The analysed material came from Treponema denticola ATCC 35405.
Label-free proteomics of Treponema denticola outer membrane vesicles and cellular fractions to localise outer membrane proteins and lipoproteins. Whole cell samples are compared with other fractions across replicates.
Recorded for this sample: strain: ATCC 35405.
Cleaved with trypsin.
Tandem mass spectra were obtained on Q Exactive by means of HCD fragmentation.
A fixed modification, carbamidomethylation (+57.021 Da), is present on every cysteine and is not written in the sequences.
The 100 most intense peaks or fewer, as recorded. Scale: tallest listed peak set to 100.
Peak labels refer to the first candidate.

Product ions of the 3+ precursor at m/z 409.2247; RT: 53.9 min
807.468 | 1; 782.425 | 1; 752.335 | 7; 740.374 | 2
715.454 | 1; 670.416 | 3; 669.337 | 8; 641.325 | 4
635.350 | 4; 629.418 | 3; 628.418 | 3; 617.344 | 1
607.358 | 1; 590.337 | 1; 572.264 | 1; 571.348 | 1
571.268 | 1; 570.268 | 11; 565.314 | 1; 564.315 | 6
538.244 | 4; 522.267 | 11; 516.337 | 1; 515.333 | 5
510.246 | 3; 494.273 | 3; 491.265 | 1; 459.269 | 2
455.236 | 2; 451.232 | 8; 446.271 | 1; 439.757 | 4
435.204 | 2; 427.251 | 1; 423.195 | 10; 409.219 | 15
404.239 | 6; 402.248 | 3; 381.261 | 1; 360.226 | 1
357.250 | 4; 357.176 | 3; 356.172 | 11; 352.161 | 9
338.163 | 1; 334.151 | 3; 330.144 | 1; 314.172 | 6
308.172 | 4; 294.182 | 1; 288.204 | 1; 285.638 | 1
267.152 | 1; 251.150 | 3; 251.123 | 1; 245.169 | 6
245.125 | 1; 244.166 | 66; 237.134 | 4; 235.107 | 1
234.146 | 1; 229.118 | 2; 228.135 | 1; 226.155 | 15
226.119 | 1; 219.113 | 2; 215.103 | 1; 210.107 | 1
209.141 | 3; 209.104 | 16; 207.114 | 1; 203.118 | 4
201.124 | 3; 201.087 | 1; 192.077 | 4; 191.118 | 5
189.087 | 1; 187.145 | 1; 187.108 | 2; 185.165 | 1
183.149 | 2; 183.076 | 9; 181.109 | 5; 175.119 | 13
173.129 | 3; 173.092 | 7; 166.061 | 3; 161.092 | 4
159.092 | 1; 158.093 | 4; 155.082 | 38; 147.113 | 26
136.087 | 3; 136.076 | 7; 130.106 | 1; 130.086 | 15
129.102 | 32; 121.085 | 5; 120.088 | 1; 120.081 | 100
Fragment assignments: 120.081 is imm F, 244.166 is y(2)+, 129.102 is y(1)-H2O+, 147.113 is y(1)+, 209.104 is int. AH, 130.086 is y(1)-NH3+, 226.155 is y(2)-H2O+, 356.172 is int. FAH, 183.076 is b(2)-H2O+, 352.161 is int. HVD, 451.232 is int. HVDV, 173.092 is a(2)+, 752.335 is b(7)-H2O+, 404.239 is y(7)++, 314.172 is int. VDV, 245.169 is y(2)+ M+1, 191.118 is int. AF-CO, 121.085 is imm F M+1, 181.109 is int. AH-CO, 237.134 is int. HV, 439.757 is y(8)++, 308.172 is int. AHV, 357.250 is y(3)+, 538.244 is b(5)-H2O+, 670.416 is y(6)+, 209.141 is int. HV-CO, 357.176 is int. FAH M+1, 187.108 is int. VD-CO, 435.204 is b(8)++, 219.113 is int. AF, 215.103 is int. VD, 330.144 is b(3)-H2O+, 571.348 is y(5)+, 130.106 is y(1)-H2O+ M+1, 201.087 is b(2)+, 210.107 is int. AH M+1, 807.468 is y(7)+
Top hit: EAFAHVDVIPK, 99%
Chemical formula: C57H88N14O16; Calculated monoisotopic mass: 1224.6503 Da; From protein: Metallo-beta-lactamase family protein (TDE_0462, Q73QI1); Species: Treponema denticola; Order taken from the database: E1-A2, D7-V8